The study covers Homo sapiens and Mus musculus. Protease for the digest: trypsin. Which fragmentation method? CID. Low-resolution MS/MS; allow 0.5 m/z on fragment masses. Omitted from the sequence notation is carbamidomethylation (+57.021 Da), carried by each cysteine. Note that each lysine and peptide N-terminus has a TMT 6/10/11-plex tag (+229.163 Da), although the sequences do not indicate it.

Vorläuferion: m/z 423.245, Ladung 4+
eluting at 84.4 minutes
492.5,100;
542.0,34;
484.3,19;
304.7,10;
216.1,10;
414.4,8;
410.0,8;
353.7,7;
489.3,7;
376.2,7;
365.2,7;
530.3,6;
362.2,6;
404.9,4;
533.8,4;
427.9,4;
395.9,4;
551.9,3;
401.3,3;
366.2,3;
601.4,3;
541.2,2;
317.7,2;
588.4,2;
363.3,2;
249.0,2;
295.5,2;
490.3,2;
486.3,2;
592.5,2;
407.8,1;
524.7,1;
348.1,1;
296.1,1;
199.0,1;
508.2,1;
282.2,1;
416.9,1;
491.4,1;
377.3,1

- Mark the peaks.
  m/z 376.2: y1+
m/z 489.3: y2+
m/z 588.4: y3+
m/z 427.9: y5++
m/z 484.3: y6++
m/z 542.0: y7++
m/z 304.7: b3++
m/z 551.9: b7++
m/z 601.4: b8++
m/z 377.3: y1+ 13C
m/z 490.3: y2+ 13C

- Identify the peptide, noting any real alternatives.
  TNYDIEHVIK
P(correct): 0.99
Next best: none close

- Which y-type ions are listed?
  y1, y2, y3, y5, y6 and y7.